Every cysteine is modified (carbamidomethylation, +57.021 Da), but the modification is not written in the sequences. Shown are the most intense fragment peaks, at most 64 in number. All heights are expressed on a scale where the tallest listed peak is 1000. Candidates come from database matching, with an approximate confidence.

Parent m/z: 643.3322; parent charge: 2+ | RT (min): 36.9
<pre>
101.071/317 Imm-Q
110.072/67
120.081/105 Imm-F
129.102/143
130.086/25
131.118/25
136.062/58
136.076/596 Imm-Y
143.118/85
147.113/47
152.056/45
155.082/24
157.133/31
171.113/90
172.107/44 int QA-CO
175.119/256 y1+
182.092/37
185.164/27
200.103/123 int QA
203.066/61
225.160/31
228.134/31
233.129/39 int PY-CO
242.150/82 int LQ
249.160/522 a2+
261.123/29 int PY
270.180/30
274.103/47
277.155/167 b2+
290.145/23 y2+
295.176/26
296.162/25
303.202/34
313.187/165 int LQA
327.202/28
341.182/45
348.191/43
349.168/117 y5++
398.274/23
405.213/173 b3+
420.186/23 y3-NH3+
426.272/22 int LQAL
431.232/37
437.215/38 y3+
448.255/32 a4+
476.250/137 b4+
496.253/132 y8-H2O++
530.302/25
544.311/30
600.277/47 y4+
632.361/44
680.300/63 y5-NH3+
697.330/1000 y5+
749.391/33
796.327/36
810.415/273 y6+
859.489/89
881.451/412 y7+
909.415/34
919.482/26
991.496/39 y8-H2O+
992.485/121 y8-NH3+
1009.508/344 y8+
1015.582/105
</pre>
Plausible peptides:
#1 YLQALPYFDR (confidence 0.99)
Elemental formula: C62H88N14O16
Precursor mass error: -0.3 ppm
Bonds covered: 8 of 9
Species: Homo sapiens
Order not shown by the fragments: Y1-L2

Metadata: This one is from Homo sapiens. Experimental condition: run type: fraction series; strain: Hep3B; material: cells; health: hepatocellular carcinoma; method: Q Exactive, data-dependent LC-MS/MS; fraction: fraction 13. Peptides were fragmented with HCD.